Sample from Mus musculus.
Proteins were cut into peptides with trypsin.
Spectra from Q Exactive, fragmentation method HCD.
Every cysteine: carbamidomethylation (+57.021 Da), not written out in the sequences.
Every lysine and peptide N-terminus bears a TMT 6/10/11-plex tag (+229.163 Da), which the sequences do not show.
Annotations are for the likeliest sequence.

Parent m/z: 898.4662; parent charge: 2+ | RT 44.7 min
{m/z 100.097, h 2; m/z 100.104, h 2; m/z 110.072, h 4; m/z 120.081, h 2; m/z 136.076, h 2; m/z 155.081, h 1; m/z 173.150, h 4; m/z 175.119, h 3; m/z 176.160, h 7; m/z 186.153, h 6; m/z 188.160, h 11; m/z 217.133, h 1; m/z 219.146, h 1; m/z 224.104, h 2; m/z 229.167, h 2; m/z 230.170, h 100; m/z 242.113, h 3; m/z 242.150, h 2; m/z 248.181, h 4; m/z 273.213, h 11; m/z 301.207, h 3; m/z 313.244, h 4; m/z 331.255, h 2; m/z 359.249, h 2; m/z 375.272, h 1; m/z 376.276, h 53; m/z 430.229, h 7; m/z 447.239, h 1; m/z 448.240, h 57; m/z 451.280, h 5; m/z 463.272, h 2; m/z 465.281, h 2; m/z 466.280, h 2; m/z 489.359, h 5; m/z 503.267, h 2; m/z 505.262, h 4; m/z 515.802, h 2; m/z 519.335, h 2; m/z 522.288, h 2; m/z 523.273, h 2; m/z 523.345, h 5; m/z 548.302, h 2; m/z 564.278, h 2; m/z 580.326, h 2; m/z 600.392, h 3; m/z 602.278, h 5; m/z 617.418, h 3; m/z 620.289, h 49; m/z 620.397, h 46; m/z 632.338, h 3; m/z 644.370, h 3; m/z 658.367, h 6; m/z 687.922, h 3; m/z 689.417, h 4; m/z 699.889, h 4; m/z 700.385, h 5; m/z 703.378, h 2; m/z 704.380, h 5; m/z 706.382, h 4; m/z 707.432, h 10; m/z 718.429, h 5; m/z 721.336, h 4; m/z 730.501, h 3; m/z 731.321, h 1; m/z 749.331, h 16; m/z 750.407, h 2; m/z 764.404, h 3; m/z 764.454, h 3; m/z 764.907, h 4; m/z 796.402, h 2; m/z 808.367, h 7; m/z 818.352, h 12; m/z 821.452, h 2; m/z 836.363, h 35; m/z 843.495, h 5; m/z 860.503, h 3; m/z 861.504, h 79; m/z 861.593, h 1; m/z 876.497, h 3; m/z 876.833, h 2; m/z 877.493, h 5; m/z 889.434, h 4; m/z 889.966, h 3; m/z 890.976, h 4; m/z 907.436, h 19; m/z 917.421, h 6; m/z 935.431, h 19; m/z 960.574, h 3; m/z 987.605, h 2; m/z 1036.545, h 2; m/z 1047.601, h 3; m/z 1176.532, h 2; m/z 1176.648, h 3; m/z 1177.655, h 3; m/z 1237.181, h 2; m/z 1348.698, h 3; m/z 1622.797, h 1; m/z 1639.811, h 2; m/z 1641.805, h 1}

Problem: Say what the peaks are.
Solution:
175.119 → y1 +R
1176.648 → y8
1348.698 → y10 +GD
301.207 → b1 +A
448.240 → b2 +M(+15.99)
505.262 → b3 +G
620.289 → b4 +D
721.336 → b5 +T
430.229 → b2-H2O
602.278 → b4-H2O
273.213 → a1
889.966 → parent-NH3(2+)
230.170 → cleaved tag
1177.655 → y8 isotope

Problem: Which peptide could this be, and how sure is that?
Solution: AM(+15.99)GDTEIKDGER (85%); alternatively other (15%)

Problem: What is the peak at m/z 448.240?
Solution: m/z 448.240 is b2: the first 2 residues (AM), charge 1+.

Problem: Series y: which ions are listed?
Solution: y1, y8 and y10.

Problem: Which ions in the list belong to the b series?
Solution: b1, b2, b3, b4 and b5.

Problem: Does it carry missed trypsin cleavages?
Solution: Missed sites: 1, after K8.